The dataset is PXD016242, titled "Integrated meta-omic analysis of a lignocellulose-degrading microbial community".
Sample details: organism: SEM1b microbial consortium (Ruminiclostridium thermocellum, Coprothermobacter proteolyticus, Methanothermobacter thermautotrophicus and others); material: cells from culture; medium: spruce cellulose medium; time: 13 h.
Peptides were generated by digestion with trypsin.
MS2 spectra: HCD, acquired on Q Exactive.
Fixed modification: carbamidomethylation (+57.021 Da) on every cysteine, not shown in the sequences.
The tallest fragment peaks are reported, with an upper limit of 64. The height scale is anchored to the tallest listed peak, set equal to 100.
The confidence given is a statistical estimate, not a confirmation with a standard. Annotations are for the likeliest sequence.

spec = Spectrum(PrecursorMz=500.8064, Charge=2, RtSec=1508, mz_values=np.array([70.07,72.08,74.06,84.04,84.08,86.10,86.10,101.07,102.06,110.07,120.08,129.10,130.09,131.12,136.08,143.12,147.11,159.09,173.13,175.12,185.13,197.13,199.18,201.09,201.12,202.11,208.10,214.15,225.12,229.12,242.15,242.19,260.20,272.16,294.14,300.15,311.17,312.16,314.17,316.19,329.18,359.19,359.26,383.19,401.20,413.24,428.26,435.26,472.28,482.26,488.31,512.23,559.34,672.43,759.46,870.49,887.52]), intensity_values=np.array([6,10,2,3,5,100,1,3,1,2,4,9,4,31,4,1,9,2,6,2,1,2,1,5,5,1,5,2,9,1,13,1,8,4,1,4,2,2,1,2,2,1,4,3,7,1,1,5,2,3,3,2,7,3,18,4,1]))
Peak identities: 86.10 -> imm(L/I), 759.46 -> y_7, 242.15 -> b_2, 72.08 -> imm(V), 225.12 -> b_2-NH3, 129.10 -> y_1-H2O, 147.11 -> y_1, 260.20 -> y_2, 401.20 -> internal SLAE, 559.34 -> y_5, 173.13 -> internal SL-CO, 435.26 -> y_8-H2O^2+, 84.08 -> imm(K-NH3), 201.12 -> internal SL, 201.09 -> internal AE, 359.26 -> y_3, 870.49 -> y_8-NH3, 130.09 -> y_1-NH3, 300.15 -> internal AEV, 272.16 -> internal SLA, 488.31 -> y_4, 101.07 -> imm(Q), 84.04 -> imm(E-H2O), 672.43 -> y_6, 329.18 -> b_3, 214.15 -> a_2, 311.17 -> b_3-H2O, 312.16 -> b_3-NH3, 102.06 -> imm(E), 413.24 -> internal LAEV, 887.52 -> y_8, 185.13 -> internal LA, 229.12 -> internal EV, 314.17 -> internal LAE, 242.19 -> y_2-H2O
Top hit: LQSLAEVLK
Confidence: near certain, 99%
Mass error: +1.8 ppm; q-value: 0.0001; From protein: Shikimate / quinate 5-dehydrogenase domain protein (COPRO5265_1114, B5Y9H6); Species: Coprothermobacter proteolyticus; Neutral mass: 999.598 Da; Stretches of unproven order: none